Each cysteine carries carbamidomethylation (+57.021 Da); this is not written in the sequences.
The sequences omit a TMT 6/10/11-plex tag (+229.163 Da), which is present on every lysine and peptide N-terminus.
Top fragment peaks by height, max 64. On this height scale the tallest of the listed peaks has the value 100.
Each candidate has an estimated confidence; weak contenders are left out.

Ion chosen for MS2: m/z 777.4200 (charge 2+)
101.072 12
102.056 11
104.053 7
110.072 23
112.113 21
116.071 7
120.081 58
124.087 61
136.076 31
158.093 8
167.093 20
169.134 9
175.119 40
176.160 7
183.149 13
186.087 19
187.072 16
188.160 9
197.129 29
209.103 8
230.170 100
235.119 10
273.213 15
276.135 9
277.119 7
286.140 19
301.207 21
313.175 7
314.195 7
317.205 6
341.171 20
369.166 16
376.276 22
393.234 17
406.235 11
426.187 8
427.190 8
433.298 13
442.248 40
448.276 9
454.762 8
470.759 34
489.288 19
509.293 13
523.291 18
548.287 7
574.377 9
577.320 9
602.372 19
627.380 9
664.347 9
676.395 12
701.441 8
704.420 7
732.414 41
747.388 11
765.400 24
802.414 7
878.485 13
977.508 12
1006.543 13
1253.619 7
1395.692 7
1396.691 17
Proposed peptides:
* AFESTLQLMER: 99%
Elemental formula: C65[13C]4H113N16[15N]O21S
Error: +8.5 ppm
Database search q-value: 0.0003
Protein: Elongator complex protein 1 (Elp1, Q7TT37)
Residues: 1259-1269
Taxon: Mus musculus
Observed mass: 1552.825 Da
Order taken from the database: L8-E10
Assigned peaks: y1 175.119, y4 548.287, y8 977.508, y10 1253.619, b1 301.207, b2 448.276, b3 577.320, b4 664.347, b5 765.400, b6 878.485, b7 1006.543, y1-NH3 158.093, b5-H2O 747.388, a1 273.213, imm(Q) 101.072, imm(E) 102.056, imm(M) 104.053, imm(F) 120.081, cleaved tag 230.170

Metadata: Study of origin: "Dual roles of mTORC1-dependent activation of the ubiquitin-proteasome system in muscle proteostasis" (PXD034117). The sample comes from Mus musculus. Sample conditions: material: skeletal muscle. Proteins were cut into peptides with trypsin. MS/MS acquired on Q Exactive HF.